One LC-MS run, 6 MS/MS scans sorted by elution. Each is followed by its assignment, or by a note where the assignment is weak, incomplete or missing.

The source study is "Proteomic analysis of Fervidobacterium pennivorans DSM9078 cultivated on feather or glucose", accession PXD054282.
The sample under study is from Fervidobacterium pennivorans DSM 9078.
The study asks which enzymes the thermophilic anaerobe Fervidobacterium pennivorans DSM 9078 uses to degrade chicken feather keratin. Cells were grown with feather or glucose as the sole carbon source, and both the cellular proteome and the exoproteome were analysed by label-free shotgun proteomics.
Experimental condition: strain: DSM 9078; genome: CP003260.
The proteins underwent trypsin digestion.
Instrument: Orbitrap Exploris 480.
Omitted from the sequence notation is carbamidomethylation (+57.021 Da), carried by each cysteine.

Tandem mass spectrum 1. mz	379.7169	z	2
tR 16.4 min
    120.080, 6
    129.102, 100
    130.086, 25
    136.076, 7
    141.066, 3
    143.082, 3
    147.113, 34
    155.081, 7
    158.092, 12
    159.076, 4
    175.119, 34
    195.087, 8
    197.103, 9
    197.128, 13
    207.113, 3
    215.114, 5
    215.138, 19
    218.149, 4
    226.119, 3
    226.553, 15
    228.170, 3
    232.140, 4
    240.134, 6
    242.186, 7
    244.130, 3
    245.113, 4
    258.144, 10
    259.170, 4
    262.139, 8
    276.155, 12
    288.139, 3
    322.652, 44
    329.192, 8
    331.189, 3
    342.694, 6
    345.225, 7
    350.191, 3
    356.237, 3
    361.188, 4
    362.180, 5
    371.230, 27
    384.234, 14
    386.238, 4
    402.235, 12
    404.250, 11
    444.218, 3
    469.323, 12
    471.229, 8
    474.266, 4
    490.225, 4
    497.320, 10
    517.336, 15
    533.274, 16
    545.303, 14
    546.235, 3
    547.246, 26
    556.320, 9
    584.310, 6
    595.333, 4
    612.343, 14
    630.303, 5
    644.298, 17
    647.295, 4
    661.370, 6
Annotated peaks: 175.119 [y1 +R] | 345.225 [y3 +GI] | 474.266 [y4 +E] | 545.303 [y5 +A] | 471.229 [b5] | 584.310 [b6 +I] | 158.092 [y1-NH3] | 342.694 [y6-NH3^2] | 197.103 [b2-NH3] | 556.320 [a6]
Sequences that fit:
#1 GRAEGIR	80%

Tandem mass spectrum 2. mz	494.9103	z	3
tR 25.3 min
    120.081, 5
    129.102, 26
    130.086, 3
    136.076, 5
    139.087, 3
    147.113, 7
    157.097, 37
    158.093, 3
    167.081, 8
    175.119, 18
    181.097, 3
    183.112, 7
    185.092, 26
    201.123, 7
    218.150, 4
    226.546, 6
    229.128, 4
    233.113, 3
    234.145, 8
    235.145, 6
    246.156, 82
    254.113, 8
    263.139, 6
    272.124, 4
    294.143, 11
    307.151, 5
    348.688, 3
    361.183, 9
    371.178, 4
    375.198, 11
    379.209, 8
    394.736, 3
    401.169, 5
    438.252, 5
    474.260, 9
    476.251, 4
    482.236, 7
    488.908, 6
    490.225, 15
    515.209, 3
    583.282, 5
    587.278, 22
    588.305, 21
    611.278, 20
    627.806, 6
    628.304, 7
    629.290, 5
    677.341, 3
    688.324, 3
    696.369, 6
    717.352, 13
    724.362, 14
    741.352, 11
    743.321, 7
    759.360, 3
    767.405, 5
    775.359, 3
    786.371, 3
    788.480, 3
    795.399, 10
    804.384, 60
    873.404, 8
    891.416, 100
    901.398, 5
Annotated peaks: 175.119 [y1 +R] | 246.156 [y2 +A] | 375.198 [y3 +E] | 490.225 [y4 +D] | 587.278 [y5 +P] | 294.143 [y5^2] | 688.324 [y6 +T] | 759.360 [y7 +A] | 627.806 [y11^2] | 677.341 [y12^2 +V] | 482.236 [b4] | 611.278 [b5 +E] | 724.362 [b6 +I] | 795.399 [b7 +A] | 158.093 [y1-NH3] | 229.128 [y2-NH3] | 741.352 [y7-H2O] | 371.178 [y7-H2O^2] | 201.123 [a2] | 583.282 [a5] | 696.369 [a6] | 767.405 [a7] | 488.908 [prec-H2O^3] | 628.304 [y11^2 isotope]
Sequences that fit:
#1 EVD(-18.01)REIATPDEAR	40%
#2 EVDRE(-18.01)IATPDEAR	25%
#3 EVDREIAT(-18.01)PDEAR	15%

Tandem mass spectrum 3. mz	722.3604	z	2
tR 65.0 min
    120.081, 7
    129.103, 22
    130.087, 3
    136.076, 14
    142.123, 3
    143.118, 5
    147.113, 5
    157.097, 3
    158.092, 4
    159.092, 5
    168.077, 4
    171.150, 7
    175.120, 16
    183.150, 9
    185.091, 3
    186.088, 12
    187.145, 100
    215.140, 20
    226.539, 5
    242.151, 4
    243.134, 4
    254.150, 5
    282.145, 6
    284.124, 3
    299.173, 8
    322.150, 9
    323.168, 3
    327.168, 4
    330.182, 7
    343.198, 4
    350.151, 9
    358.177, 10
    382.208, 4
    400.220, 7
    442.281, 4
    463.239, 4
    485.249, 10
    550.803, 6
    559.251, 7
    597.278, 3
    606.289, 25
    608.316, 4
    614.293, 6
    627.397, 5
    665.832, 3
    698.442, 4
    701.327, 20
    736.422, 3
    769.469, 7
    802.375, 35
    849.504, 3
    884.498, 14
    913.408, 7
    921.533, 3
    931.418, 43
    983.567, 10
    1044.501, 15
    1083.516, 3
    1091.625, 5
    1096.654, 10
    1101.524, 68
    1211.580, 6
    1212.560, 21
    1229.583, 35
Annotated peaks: 175.120 [y1 +R] | 485.249 [y3 +YF] | 614.293 [y4 +E] | 701.327 [y5 +S] | 802.375 [y6 +T] | 931.418 [y7 +E] | 1044.501 [y8 +L] | 1101.524 [y9 +G] | 1229.583 [y10 +Q] | 215.140 [b2 +TI] | 343.198 [b3 +Q] | 400.220 [b4 +G] | 158.092 [y1-NH3] | 913.408 [y7-H2O] | 1083.516 [y9-H2O] | 1211.580 [y10-H2O] | 1212.560 [y10-NH3] | 606.289 [y10-H2O^2] | 382.208 [b4-H2O] | 187.145 [a2] | 186.088 [int. QG] | 242.151 [int. IQ] | 243.134 [int. LE] | 299.173 [int. IQG] | 120.081 [Imm-F] | 136.076 [Imm-Y]
Sequences that fit:
#1 TIQGLETSEYFR	99%
Modifications: none
Theoretical neutral mass: 1442.7042 Da
Precursor error: +1.4 ppm
From protein: Carbohydrate ABC transporter substrate-binding protein, CUT1 family (Ferpe_1016, H9UC82)
Location: 327-338
Specificity: one end was not made by the enzyme

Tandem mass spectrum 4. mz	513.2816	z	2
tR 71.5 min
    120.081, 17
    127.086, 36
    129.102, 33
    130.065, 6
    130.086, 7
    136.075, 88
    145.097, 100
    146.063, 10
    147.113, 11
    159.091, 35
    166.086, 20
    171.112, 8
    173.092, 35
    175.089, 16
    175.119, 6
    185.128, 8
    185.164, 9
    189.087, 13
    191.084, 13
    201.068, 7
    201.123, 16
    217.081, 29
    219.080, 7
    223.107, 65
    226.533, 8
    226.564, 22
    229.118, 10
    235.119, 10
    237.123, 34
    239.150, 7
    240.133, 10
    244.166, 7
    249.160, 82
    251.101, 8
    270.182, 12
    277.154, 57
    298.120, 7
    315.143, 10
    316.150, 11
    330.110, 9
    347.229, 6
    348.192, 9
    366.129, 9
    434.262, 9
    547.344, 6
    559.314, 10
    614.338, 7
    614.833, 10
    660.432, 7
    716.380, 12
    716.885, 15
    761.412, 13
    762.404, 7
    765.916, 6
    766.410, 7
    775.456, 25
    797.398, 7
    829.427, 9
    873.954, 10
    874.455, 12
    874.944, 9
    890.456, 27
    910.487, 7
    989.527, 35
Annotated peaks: 147.113 [y1 +K] | 347.229 [y3 +SL] | 434.262 [y4 +S] | 547.344 [y5 +L] | 660.432 [y6 +L] | 775.456 [y7 +D] | 251.101 [b2 +SY] | 366.129 [b3 +D] | 129.102 [y1-H2O] | 130.086 [y1-NH3] | 223.107 [a2] | 136.075 [Imm-Y]
Sequences that fit:
#1 SYDLLSSLK	80%

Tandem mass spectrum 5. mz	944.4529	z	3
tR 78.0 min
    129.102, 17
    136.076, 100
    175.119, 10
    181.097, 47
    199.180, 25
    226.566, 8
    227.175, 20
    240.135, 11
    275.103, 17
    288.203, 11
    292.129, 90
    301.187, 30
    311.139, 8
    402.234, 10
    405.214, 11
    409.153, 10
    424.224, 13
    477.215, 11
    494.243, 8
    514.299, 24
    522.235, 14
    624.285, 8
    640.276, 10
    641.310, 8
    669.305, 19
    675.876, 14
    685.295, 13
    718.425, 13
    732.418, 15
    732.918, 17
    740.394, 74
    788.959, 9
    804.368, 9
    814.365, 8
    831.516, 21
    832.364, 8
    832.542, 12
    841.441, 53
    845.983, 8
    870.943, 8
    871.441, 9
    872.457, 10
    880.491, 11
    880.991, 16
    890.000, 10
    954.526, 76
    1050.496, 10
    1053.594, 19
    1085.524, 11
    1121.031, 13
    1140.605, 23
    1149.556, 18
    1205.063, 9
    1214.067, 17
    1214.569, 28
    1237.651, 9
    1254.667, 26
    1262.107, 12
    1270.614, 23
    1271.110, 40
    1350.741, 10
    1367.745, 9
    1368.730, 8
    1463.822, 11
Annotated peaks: 301.187 [y3 +PGK] | 402.234 [y4 +T] | 872.457 [y8] | 494.243 [y9^2 +D] | 870.943 [y16^2] | 1085.524 [y20^2] | 1121.031 [y21^2 +A] | 1149.556 [y22^2 +G] | 1214.067 [y23^2 +E] | 1270.614 [y24^2 +I] | 292.129 [b2 +YQ] | 405.214 [b3 +I] | 129.102 [y1-H2O] | 1205.063 [y23-H2O^2] | 1262.107 [y24-NH3^2] | 275.103 [b2-NH3] | 136.076 [Imm-Y] | 871.441 [y16^2 isotope] | 1214.569 [y23^2 isotope] | 1271.110 [y24^2 isotope]
Sequences that fit:
#1 YQIEGAANEDGRGPSIWDVFSHTPGK	90%
Modifications: none
Theoretical neutral mass: 2830.3311 Da
Precursor error: +2.0 ppm
From protein: Beta-glucosidase (Ferpe_0040, H9U9K9)
Location: 20-45
Specificity: one end was not made by the enzyme

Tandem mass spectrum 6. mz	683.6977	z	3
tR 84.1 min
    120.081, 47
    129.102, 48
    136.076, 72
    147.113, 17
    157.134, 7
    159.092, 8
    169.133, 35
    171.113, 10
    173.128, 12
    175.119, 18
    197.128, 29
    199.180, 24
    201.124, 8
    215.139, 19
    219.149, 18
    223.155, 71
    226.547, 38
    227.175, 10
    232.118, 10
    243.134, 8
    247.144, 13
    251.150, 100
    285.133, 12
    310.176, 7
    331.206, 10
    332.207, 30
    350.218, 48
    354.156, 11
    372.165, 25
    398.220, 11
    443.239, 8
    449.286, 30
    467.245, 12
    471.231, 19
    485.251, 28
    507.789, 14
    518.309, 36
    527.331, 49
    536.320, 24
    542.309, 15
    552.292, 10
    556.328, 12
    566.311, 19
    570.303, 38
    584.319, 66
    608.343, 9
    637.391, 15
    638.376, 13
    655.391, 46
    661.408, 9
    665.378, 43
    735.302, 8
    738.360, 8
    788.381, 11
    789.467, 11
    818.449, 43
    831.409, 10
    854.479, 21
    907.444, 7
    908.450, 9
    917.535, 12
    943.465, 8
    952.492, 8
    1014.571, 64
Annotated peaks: 175.119 [y1 +R] | 331.206 [y3 +GV] | 527.331 [y5 +PV] | 655.391 [y6 +Q] | 818.449 [y7 +Y] | 1014.571 [y9 +PV] | 507.789 [y9^2] | 247.144 [b2 +FV] | 735.302 [b6] | 219.149 [a2] | 120.081 [Imm-F] | 136.076 [Imm-Y]
Sequences that fit:
#1 FVVDNCISVPVYQPVGVR as its M+1 isotope	90%
Modifications: only the fixed ones
Theoretical neutral mass: 2047.0561 Da
From protein: ABC-type dipeptide transport system, periplasmic component (Ferpe_0761, H9UBI5)
Location: 571-588